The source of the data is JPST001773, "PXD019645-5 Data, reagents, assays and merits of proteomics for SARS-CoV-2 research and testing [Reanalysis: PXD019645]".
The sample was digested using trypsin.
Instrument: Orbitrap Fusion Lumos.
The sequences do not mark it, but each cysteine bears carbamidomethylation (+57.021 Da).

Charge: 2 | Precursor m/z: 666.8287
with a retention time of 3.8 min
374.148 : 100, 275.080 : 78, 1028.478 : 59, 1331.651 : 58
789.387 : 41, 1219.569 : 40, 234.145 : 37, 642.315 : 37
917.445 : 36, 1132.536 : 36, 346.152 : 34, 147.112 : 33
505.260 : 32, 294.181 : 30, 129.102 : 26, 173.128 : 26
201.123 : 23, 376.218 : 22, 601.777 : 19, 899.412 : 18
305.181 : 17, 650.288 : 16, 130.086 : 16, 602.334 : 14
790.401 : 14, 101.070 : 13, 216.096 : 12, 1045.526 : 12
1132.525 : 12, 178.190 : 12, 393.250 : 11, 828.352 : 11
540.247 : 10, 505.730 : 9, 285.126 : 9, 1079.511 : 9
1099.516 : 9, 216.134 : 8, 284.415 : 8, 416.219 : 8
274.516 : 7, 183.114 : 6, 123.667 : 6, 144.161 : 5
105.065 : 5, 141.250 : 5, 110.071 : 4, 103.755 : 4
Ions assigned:
mz,ion
147.112,y_1 +K
234.145,y_2 +S
305.181,y_3 +A
376.218,y_4 +A
505.260,y_5 +E
642.315,y_6 +H
789.387,y_7 +F
917.445,y_8 +Q
1132.536,y_10 +SQ
1219.569,y_11 +S
201.123,b_2 +LS
1028.478,b_9
1099.516,b_10 +A
129.102,y_1-H2O
130.086,y_1-NH3
216.134,y_2-H2O
601.777,y_11-NH3^2
183.114,b_2-H2O
173.128,a_2
216.096,int. SQ
101.070,immonium Q
110.071,immonium H
Peptide matches:
- LSSQQFHEAASK: 0.99
PTMs: none
Formula: C57H89N17O20
Calculated monoisotopic mass: 1331.6470 Da
Mass error: -3.1 ppm
Neutral mass: 1331.643 Da
Order taken from the database: S3-Q4